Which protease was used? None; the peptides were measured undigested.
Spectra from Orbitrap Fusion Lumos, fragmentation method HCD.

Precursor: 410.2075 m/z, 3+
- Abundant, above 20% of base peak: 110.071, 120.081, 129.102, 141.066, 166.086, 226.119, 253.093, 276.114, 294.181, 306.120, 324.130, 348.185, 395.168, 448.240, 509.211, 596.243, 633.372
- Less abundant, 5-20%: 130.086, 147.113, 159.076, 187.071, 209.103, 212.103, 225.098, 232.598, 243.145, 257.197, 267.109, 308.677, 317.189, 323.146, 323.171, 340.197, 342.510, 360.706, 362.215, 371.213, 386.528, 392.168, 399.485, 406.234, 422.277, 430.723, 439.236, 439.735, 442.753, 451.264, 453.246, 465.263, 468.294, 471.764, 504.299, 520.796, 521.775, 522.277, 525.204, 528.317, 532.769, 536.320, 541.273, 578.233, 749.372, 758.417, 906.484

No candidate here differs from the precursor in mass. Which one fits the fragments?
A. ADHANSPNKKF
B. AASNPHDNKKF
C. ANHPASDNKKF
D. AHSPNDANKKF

A, sequence ADHANSPNKKF. Ion matches (b and y): 14 for A, 4 for B, 7 for C and 5 for D.

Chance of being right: 99%
Fragment assignments: 166.086 -> y1; 294.181 -> y2; 422.277 -> y3; 536.320 -> y4; 633.372 -> y5; 317.189 -> y5(2+); 360.706 -> y6(2+); 453.246 -> y8(2+); 521.775 -> y9(2+); 348.185 -> y9(3+); 386.528 -> y10(3+); 187.071 -> b2; 324.130 -> b3; 395.168 -> b4; 509.211 -> b5; 596.243 -> b6; 308.677 -> y5-NH3(2+); 306.120 -> b3-H2O; 578.233 -> b6-H2O; 159.076 -> a2; 209.103 -> int HA; 212.103 -> int PN; 225.098 -> int DH-CO; 243.145 -> int NK; 253.093 -> int DH; 257.197 -> int KK; 323.146 -> int HAN; 340.197 -> int PNK; 468.294 -> int PNKK; 110.071 -> imm. H; 120.081 -> imm. F; 522.277 -> y9(2+) 13C